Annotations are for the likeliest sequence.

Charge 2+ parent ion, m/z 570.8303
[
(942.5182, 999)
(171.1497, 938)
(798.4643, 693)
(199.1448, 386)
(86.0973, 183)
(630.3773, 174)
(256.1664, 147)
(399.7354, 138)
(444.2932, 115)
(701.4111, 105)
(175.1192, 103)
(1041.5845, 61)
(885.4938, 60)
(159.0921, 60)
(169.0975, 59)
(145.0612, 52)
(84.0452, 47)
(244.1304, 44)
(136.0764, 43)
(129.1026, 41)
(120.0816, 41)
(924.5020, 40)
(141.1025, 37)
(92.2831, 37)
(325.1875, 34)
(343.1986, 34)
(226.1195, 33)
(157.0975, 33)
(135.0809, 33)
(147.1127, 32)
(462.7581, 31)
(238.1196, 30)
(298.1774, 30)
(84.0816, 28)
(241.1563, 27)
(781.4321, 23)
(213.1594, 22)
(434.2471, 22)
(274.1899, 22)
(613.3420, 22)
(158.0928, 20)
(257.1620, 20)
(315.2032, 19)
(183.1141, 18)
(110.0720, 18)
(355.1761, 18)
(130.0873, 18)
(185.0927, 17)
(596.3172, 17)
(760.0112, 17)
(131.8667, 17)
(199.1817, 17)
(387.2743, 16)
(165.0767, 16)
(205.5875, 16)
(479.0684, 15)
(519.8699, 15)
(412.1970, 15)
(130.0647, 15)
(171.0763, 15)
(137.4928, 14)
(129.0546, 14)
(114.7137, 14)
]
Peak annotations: 175.1192: y1; 274.1899: y2; 387.2743: y3; 444.2932: y4; 630.3773: y5; 701.4111: y6; 798.4643: y7; 399.7354: y7++; 885.4938: y8; 942.5182: y9; 1041.5845: y10; 199.1448: b2; 256.1664: b3; 343.1986: b4; 158.0928: y1-NH3; 257.1620: y2-NH3; 613.3420: y5-NH3; 781.4321: y7-NH3; 434.2471: y8-H2O++; 924.5020: y9-H2O; 462.7581: y9-H2O++; 325.1875: b4-H2O; 171.1497: a2; 315.2032: a4; 129.1026: VG-CO internal; 141.1025: PA-CO internal; 145.0612: GS internal; 157.0975: VG internal; 169.0975: PA internal; 185.0927: SP internal; 213.1594: LV internal; 226.1195: VGS-H2O internal; 244.1304: VGS internal; 355.1761: PAW internal; 412.1970: PAWG internal; 86.0973: L/I immonium; 159.0921: W immonium
Peptide candidates:
  VVGSPAWGLVR [99%]
Mods: none; Molecular formula: C53H85N15O13; Calculated monoisotopic mass: 1139.6451 Da; Precursor mass error: +0.8 ppm; Intensity explained: 89%; Cleavages seen: 10 of 10; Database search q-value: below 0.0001; Observed mass: 1139.646 Da; Order not fixed by the main ion series: none

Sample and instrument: The sample under study is from Fusarium graminearum. The sample: extract: stress granule-enriched fraction. Proteins were proteolysed with trypsin. MS/MS acquired on Q Exactive.